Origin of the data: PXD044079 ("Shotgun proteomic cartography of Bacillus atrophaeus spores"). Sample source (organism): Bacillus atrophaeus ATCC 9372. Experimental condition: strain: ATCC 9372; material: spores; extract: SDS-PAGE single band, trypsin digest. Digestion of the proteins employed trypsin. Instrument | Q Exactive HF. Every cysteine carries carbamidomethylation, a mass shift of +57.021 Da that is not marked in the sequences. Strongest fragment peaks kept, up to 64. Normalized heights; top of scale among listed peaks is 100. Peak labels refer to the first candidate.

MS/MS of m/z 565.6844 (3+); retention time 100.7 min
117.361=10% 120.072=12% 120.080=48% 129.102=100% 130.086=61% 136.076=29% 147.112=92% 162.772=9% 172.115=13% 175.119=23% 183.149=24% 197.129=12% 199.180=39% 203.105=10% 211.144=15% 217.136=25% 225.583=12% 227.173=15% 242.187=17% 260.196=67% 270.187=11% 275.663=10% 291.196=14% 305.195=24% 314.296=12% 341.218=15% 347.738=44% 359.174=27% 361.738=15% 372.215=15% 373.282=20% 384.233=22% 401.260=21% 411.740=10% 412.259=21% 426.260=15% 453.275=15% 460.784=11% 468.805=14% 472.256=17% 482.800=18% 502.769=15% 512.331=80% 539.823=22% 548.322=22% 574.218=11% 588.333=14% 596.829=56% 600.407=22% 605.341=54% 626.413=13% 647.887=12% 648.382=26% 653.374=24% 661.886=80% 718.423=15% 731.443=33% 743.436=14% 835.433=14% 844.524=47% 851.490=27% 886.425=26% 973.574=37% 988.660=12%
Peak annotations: y1-H2O+ (129.102), y1-NH3+ (130.086), y1+ (147.112), internal PL-CO (183.149), internal II-CO (199.180), internal PL (211.144), internal II (227.173), y2-H2O+ (242.187), y2+ (260.196), b5++ (305.195), internal NII (341.218), internal LMN (359.174), b6++ (361.738), y3+ (373.282), b3+ (384.233), b7++ (426.260), internal LMNI (472.256), b8++ (482.800), b4+ (512.331), b9++ (548.322), b10-NH3++ (596.829), y5+ (600.407), b10++ (605.341), y11-NH3++ (647.887), b11-NH3++ (653.374), b11++ (661.886), b12++ (718.423), y6+ (731.443), y7+ (844.524), y8+ (973.574)
Rank 1: RLNKPLELMNIILK
ID confidence: near certain
Other candidates: none close
Elemental formula: C77H139N21O19S
Calculated mass: 1694.0277 Da
Mass error: +2.2 ppm
Taxon: Bacillus atrophaeus
Measured neutral mass: 1694.031 Da